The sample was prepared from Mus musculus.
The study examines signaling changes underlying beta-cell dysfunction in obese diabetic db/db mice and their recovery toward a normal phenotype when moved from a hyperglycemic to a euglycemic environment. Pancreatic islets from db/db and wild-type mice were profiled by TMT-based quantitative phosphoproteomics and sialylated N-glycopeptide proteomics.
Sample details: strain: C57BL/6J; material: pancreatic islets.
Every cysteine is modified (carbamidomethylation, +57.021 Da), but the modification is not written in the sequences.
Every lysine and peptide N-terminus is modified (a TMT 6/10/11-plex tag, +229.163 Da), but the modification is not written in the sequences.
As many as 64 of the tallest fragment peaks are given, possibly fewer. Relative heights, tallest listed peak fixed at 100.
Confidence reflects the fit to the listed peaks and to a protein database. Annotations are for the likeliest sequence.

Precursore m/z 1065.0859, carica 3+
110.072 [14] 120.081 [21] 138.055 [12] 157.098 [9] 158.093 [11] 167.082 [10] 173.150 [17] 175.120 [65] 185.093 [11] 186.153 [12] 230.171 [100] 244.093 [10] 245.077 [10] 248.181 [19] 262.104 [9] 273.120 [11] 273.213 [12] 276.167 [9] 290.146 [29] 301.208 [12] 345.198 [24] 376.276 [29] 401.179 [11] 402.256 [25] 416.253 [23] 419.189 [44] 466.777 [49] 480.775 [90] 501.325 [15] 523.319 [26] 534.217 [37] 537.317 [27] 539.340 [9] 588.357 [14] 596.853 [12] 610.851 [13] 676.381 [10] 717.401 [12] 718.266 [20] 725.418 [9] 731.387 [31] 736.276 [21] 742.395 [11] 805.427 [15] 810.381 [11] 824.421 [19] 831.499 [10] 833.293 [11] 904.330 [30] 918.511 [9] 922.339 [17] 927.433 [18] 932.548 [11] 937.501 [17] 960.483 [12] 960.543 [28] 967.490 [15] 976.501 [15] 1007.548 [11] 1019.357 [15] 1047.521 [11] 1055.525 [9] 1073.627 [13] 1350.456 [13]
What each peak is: 175.120 (y1); 290.146 (y2); 419.189 (y3); 534.217 (y4); 345.198 (b1); 831.499 (b3); 416.253 (b3++); 960.543 (b4); 480.775 (b4++); 1073.627 (b5); 537.317 (b5++); 610.851 (b6++); 158.093 (y1-NH3); 273.120 (y2-NH3); 401.179 (y3-H2O); 718.266 (y6-H3PO4); 833.293 (y7-H3PO4); 904.330 (y8-H3PO4); 1019.357 (y9-H3PO4); 1350.456 (y12-H3PO4); 731.387 (b9-H3PO4++); 824.421 (b11-H3PO4++); 932.548 (a4); 245.077 (int(ED)); 120.081 (imm(F)); 230.171 (cleaved tag)
First choice: DKEEIFGS(+79.97)DADSEDDADS(+79.97)DDEDR
Posterior probability: 0.95
Modifications: phosphorylation on S8 and phosphorylation on S18; Formula: C116[13C]8H189N29[15N]2O63P2; Monoisotopic mass: 3192.2223 Da; Share of listed intensity explained: 56%; Source protein: RNA polymerase II-associated factor 1 homolog (Paf1, Q8K2T8); Species: Mus musculus; Neutral mass: 3192.236 Da; Order not fixed by the main ion series: K2-E3, G7-D19